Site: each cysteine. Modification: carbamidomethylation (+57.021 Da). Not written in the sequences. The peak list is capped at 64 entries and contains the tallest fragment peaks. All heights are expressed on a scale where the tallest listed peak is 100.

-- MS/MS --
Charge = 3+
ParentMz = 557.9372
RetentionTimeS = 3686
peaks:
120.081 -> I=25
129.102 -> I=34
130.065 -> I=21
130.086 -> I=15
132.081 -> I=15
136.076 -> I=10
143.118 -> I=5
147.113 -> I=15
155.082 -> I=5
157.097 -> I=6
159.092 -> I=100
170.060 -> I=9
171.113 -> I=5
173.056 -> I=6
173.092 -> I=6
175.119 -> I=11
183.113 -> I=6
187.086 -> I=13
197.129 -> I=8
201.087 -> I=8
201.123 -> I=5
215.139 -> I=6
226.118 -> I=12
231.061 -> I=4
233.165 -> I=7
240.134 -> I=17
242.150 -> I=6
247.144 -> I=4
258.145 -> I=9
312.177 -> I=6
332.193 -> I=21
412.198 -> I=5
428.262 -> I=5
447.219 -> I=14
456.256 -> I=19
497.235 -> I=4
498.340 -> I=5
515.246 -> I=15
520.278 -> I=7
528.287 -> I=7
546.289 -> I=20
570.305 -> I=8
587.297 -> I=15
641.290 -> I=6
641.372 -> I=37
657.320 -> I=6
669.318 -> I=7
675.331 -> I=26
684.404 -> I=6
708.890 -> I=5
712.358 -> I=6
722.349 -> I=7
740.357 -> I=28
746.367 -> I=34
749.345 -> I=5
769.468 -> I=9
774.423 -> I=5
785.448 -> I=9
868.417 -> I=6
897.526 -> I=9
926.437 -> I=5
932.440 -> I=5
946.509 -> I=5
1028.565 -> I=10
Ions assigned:
ion	m/z
y(1)	147.113
y(3)	332.193
y(4)	447.219
y(5)	546.289
y(6)	675.331
y(7)	746.367
y(8)	932.440
b(2)	173.056
b(5)	515.246
b(7)	669.318
b(8)	740.357
b(9)	926.437
y(1)-H2O	129.102
y(1)-NH3	130.086
y(2)-NH3	258.145
y(6)-H2O	657.320
b(5)-H2O	497.235
b(8)-H2O	722.349
a(8)	712.358
int PG	155.082
int AE-CO	173.092
int VP	197.129
int AE	201.087
int PGA	226.118
int N(deam)D	231.061
int PGAW	412.198
imm(W)	159.092
Best hit: GN(deam)DKVPGAWAEVDGQK (confident)
Mods: deamidation on N2; Error: -0.1 ppm; Matched intensity: 54%; Bonds covered: 10 of 15; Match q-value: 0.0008; From protein: formyltetrahydrofolate dehydrogenase (aldh1l1, A0A8C4HCS5); Order not shown by the fragments: G1-N2, D3-V5, P6-G7, G14-Q15

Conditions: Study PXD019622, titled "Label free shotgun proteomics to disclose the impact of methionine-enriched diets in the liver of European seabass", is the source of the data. Sample species: Dicentrarchus labrax. Sample conditions: material: liver; time: 85 days of feeding. Proteins were subjected to digestion with trypsin. Spectra were acquired on Q Exactive.